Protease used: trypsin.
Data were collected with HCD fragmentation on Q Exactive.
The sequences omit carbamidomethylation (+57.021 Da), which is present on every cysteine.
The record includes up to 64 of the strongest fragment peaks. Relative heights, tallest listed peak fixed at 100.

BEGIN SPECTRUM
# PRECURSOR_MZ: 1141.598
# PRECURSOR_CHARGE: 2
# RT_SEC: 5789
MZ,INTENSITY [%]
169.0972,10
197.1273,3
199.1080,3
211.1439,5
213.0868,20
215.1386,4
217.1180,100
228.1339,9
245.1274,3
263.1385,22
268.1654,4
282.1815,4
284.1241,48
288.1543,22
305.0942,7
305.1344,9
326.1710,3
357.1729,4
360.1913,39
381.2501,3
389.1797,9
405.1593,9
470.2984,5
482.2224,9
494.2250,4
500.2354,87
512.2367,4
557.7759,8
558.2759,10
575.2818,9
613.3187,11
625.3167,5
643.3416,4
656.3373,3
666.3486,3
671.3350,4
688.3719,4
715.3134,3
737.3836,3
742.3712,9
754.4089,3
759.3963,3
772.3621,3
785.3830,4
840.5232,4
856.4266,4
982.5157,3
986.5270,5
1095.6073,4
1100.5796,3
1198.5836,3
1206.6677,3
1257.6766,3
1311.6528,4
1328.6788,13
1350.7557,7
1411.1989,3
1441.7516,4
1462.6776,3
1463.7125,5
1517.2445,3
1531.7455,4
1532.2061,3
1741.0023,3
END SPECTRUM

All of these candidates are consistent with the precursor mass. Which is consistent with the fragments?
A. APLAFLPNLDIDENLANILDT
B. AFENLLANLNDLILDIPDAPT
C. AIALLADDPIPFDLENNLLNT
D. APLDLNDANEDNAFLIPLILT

B, AFENLLANLNDLILDIPDAPT. Matches (b and y ions) = 2 for A, 11 for B, 1 for C and 2 for D.

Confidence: 0.99
Labelled peaks: int. AP (169.0972); y2-H2O (199.1080); int. IP (211.1439); int. PD (213.0868); y2 (217.1180); int. NL (228.1339); int. PDA (284.1241); y3 (288.1543); int. DIP (326.1710); y5-H2O (482.2224); y5 (500.2354); b5 (575.2818); y6 (613.3187); b6-NH3 (671.3350); b6 (688.3719); b7-NH3 (742.3712); b7 (759.3963); b8-NH3 (856.4266); b9 (986.5270); b10 (1100.5796); b11-NH3 (1198.5836); b12-NH3 (1311.6528); b12 (1328.6788); b13 (1441.7516)